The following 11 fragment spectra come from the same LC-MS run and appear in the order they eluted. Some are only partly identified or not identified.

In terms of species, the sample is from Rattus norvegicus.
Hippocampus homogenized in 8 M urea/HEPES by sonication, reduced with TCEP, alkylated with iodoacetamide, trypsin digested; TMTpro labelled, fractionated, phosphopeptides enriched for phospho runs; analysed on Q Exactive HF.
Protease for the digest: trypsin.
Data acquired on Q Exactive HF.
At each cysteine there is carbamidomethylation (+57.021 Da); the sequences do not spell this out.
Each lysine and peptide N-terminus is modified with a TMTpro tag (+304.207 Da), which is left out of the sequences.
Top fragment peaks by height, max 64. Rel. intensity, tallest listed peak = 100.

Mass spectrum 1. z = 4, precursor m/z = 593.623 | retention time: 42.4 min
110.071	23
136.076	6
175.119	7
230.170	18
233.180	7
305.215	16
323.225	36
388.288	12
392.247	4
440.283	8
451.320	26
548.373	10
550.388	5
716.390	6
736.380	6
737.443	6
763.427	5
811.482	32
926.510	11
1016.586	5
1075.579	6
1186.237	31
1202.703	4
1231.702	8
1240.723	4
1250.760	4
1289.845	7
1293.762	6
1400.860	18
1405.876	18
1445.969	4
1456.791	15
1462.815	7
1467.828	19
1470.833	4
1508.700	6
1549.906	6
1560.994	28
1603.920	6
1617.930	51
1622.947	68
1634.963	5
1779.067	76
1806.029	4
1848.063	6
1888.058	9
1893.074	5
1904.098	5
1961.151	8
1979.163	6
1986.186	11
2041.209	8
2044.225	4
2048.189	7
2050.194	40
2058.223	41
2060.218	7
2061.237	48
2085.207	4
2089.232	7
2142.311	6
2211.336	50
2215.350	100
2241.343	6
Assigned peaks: Imm-Y = 136.076, tag ion = 305.215, y(1) = 451.320, y(2) = 550.388, y(5) = 811.482, y(6) = 926.510, parent 2+ = 1186.237, b(4) = 1445.969, b(5) = 1560.994, y(9)-NH3 = 1617.930, y(9) = 1634.963
Peptide candidates:
  KYLKN[+0.9840]SSSVK [99%]
Cleavages seen: 5 of 9; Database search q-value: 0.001

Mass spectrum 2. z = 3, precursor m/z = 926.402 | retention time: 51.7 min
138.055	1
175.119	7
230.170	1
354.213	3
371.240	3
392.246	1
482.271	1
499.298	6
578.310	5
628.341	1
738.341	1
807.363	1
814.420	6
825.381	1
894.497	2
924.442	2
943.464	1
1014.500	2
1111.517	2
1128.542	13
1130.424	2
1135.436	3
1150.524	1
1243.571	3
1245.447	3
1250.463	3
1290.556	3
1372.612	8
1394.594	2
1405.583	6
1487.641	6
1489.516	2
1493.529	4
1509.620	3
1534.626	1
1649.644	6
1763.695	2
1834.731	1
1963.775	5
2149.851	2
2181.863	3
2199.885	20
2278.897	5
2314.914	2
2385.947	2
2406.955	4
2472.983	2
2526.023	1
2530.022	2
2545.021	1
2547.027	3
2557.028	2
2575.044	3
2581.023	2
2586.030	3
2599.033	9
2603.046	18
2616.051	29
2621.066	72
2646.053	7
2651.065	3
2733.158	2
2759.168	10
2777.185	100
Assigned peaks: y(1) = 175.119, y(3)-NH3 = 354.213, y(3) = 371.240, b(1) = 392.246, y(4)-NH3 = 482.271, y(4) = 499.298, b(3) = 578.310, y(5) = 628.341, b(4) = 738.341, b(5)-H2O = 807.363, y(6) = 814.420, b(6) = 924.442, y(7) = 943.464, y(8) = 1014.500, y(9)-NH3 = 1111.517, y(9) = 1128.542, y(10) = 1243.571, b(9) = 1290.556, y(11) = 1372.612, b(10) = 1405.583, y(12) = 1487.641, b(11) = 1534.626, b(12) = 1649.644, b(13) = 1763.695, b(14) = 1834.731, b(15) = 1963.775, b(16) = 2149.851, y(18)-H2O = 2181.863, y(18) = 2199.885, b(17) = 2278.897, y(19) = 2314.914, y(20) = 2385.947, b(18) = 2406.955, b(20)-NH3 = 2586.030, parent = 2777.185
Peptide candidates:
  SADCSVQTDDEDNAEWEQPVR + a sodium ion in place of a proton (+21.982 Da) (site open) [90%]
Protein match: Protein bassoon (Bsn, O88778); Organism: Rattus norvegicus

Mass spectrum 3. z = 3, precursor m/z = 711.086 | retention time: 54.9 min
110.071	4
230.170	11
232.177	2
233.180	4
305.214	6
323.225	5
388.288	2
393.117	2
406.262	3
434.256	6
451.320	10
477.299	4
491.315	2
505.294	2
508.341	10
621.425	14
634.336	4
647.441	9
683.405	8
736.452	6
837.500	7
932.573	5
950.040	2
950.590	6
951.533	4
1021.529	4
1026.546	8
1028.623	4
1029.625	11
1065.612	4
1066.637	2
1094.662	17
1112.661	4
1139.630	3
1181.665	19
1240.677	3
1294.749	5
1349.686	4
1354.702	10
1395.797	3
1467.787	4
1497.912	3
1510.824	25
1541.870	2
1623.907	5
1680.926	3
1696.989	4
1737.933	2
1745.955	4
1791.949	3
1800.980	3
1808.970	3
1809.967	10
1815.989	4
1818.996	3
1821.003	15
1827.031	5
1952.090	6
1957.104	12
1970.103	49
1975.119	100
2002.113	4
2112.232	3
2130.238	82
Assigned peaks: tag ion = 305.214, a(1) = 406.262, b(1) = 434.256, y(1) = 451.320, a(2) = 477.299, y(2)-NH3 = 491.315, b(2) = 505.294, y(2) = 508.341, y(3) = 621.425, b(3) = 634.336, y(4) = 736.452, y(5) = 837.500, y(6)-H2O = 932.573, y(6) = 950.590, y(7) = 1065.612, b(4) = 1066.637, b(5) = 1181.665, b(6) = 1294.749, b(7) = 1395.797, y(8) = 1497.912, b(8) = 1510.824, b(9) = 1623.907, b(10) = 1680.926
Peptide candidates:
  EAEKN[+0.9840]LTDLGK [99%]
Cleavages seen: 10 of 10; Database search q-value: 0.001; Protein match: Synaptosomal-associated protein 25 (Snap25, P60881); Organism: Rattus norvegicus

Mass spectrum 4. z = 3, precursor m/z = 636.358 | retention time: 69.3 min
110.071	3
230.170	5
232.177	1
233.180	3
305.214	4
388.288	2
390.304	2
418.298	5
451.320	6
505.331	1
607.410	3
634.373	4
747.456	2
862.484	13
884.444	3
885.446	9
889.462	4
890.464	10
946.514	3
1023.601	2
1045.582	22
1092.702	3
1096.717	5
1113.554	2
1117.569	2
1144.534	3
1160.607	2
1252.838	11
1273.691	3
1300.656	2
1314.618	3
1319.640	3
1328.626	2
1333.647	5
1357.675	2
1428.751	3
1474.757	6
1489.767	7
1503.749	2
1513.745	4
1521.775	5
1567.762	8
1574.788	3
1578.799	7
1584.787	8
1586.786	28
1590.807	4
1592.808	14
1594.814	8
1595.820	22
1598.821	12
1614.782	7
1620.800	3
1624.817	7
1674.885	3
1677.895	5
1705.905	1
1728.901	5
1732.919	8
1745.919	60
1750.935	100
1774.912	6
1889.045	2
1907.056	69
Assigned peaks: tag ion = 305.214, a(1) = 390.304, b(1) = 418.298, y(1) = 451.320, b(2) = 505.331, y(3) = 607.410, b(3) = 634.373, b(4) = 747.456, b(5) = 862.484, y(6) = 946.514, y(7) = 1045.582, y(8) = 1160.607, y(9) = 1273.691, b(9) = 1300.656, b(10) = 1357.675, y(11) = 1489.767, parent = 1907.056
Peptide candidates:
  LSEIDVSTEGVK and a sodium ion in place of a proton (+21.982 Da), position not fixed by the fragments [40%]
  other [60%]

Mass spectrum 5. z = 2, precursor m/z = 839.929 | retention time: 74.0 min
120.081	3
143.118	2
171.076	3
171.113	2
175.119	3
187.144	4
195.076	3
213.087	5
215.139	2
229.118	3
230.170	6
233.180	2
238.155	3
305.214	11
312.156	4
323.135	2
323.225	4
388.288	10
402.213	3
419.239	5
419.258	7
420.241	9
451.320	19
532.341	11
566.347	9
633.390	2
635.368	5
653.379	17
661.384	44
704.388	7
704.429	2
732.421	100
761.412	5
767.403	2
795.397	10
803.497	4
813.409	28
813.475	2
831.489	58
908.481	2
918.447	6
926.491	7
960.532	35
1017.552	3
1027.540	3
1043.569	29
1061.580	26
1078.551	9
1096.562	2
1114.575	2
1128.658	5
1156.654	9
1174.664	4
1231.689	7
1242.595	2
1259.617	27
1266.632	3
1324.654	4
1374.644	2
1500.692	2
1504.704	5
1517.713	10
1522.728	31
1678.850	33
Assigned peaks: Imm-F = 120.081, y(1) = 175.119, tag ion = 305.214, y(3)-NH3 = 402.213, y(3) = 419.239, b(1) = 420.241, b(4) = 761.412, y(7) = 918.447, y(10) = 1259.617, parent = 1678.850
Peptide candidates:
  N[+0.9840]NLNPSWEPFR [35%]
  other [65%]

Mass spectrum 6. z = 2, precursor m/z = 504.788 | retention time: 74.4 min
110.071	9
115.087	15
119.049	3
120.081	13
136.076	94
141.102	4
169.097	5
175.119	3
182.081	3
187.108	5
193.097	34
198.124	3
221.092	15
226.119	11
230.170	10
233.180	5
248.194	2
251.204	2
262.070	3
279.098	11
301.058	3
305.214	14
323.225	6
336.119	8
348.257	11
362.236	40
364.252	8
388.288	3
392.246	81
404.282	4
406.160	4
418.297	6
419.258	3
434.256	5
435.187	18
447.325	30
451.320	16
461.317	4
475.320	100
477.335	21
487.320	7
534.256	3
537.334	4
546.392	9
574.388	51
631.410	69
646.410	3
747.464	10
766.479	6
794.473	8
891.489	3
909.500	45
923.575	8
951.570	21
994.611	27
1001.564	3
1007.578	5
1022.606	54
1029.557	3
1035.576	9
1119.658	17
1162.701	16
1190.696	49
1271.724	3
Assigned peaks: Imm-Y = 136.076, tag ion = 305.214, b(1) = 362.236, y(4) = 435.187, a(2) = 447.325, b(2) = 475.320, y(5) = 534.256, a(3) = 546.392, b(3) = 574.388, b(4) = 631.410, a(5) = 766.479, b(5) = 794.473, b(6) = 891.489
Peptide candidates:
  GIVGYD[-18.0106]V [60%]
  other [40%]

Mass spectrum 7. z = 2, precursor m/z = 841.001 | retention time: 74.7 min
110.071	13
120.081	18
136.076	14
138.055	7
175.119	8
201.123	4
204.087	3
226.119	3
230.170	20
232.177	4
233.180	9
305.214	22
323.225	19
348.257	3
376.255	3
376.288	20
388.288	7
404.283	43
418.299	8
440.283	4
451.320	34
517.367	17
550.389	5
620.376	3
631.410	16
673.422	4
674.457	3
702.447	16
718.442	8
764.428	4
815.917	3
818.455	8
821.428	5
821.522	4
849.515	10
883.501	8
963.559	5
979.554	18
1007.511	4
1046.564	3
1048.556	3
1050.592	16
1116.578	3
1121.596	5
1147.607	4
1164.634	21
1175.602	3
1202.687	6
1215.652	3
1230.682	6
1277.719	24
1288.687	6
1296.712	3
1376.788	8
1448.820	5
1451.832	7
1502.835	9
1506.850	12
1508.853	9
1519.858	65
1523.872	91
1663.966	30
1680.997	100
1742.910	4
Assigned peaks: Imm-F = 120.081, tag ion = 305.214, a(1) = 376.288, b(1) = 404.283, y(1) = 451.320, b(2) = 517.367, b(3) = 631.410, b(4) = 702.447, y(4) = 718.442, a(5) = 821.522, b(5) = 849.515, b(6) = 963.559, y(6) = 979.554, y(7) = 1050.592, y(8)-NH3 = 1147.607, y(8) = 1164.634, a(9) = 1202.687, b(9) = 1230.682, y(9) = 1277.719, parent = 1680.997
Peptide candidates:
  VINAFND[-18.0106]GLK [85%]
  other [15%]
Cleavages seen: 7 of 9; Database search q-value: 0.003

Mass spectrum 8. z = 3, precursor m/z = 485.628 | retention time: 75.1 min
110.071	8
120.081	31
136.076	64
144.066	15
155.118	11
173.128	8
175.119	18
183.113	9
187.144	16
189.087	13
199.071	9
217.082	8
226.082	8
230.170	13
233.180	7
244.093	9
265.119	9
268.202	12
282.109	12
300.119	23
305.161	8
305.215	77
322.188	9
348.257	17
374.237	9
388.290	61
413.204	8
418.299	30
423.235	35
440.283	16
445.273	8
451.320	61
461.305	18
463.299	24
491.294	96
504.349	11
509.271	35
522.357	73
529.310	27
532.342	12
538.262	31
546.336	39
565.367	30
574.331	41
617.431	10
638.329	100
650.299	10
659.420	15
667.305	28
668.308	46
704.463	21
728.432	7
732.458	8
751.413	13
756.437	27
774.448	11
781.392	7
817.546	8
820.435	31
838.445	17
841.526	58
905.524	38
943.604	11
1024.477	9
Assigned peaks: none
Peptide candidates: no peptide assigned

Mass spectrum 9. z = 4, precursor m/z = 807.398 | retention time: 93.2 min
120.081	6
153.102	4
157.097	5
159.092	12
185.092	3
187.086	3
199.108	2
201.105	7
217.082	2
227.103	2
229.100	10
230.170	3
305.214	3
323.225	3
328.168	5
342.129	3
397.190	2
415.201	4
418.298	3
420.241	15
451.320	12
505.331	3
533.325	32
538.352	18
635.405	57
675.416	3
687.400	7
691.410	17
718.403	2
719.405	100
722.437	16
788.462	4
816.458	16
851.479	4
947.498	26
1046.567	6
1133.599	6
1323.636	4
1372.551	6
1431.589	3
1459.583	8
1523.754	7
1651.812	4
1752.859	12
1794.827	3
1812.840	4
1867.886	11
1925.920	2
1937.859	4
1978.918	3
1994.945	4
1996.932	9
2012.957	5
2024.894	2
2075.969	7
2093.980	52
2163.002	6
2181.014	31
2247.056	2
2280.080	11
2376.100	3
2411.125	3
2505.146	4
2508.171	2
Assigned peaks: none
Peptide candidates: no reliable match

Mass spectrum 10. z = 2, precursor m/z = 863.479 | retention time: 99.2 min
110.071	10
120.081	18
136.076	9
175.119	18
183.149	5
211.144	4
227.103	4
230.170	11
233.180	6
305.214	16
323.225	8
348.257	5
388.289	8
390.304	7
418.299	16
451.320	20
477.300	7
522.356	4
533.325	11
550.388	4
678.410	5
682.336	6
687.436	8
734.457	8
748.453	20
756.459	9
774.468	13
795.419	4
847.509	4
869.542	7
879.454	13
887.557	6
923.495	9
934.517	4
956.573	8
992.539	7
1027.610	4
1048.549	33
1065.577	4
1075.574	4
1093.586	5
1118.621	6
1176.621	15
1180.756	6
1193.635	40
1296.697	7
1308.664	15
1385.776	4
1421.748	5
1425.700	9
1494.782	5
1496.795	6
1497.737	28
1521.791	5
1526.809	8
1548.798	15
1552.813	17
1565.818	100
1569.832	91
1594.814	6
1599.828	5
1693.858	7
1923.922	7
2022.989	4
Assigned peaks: y(1) = 175.119, tag ion = 305.214, a(1) = 390.304, b(1) = 418.299, b(2) = 533.325, y(7) = 847.509, b(4) = 879.454, b(5) = 992.539, y(8)-NH3 = 1048.549, y(8) = 1065.577, b(6)-H2O = 1075.574, b(6) = 1093.586, b(7)-H2O = 1176.621, y(9) = 1193.635, y(10) = 1308.664
Peptide candidates:
  LDQW[+31.9898]LTTMLLR [90%]
Cleavages seen: 7 of 10; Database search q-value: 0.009

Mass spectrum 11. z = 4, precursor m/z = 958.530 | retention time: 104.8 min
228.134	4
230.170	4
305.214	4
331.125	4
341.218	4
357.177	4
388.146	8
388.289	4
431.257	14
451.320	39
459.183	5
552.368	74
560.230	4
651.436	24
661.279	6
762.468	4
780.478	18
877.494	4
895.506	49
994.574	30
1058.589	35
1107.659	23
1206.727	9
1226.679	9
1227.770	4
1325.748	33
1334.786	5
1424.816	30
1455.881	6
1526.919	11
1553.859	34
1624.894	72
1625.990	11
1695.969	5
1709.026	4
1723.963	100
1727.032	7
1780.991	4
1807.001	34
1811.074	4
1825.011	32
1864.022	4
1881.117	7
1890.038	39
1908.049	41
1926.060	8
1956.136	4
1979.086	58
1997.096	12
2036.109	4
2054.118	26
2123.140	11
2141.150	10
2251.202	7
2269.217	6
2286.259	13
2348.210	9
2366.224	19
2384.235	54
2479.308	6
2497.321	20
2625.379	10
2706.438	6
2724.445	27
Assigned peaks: internal QV = 228.134, tag ion = 305.214, internal SQD = 331.125, internal IQV = 341.218, internal QDI = 357.177, internal GSQD = 388.146, b(2)-H3PO4 = 431.257, y(1) = 451.320, y(2) = 552.368, y(3) = 651.436, y(4)-H2O = 762.468, y(4) = 780.478, y(5)-H2O = 877.494, y(5) = 895.506, y(6) = 994.574, b(4) = 1058.589, y(7) = 1107.659, y(8) = 1206.727, b(6) = 1226.679, b(7)-H3PO4 = 1227.770, b(7) = 1325.748, y(9) = 1334.786, b(8) = 1424.816, b(9)-H3PO4 = 1455.881, b(10)-H3PO4 = 1526.919, b(9) = 1553.859, b(10) = 1624.894, b(11)-H3PO4 = 1625.990, a(11) = 1695.969, b(11) = 1723.963, b(12)-H3PO4 = 1727.032, b(12)-H2O = 1807.001, b(12) = 1825.011, b(13)-H2O = 1908.049, b(13) = 1926.060, b(15)-H3PO4 = 1956.136, b(14)-H2O = 1979.086, b(14) = 1997.096, b(15)-H2O = 2036.109, b(15) = 2054.118, b(16)-H2O = 2123.140, b(16) = 2141.150, b(17)-H2O = 2251.202, b(17) = 2269.217, b(18)-H3PO4 = 2286.259, b(18)-H2O = 2366.224, b(18) = 2384.235, b(19)-H2O = 2479.308, b(19) = 2497.321, b(20) = 2625.379, b(21)-H2O = 2706.438, b(21) = 2724.445
Peptide candidates:
  GS[+79.9663]PKPAVVEAVTTAGSQDIQVLVDEVTK [99%]
Cleavages seen: 23 of 27; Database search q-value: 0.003; Protein match: Methionine--tRNA ligase, cytoplasmic (Mars1, D3Z941); Organism: Rattus norvegicus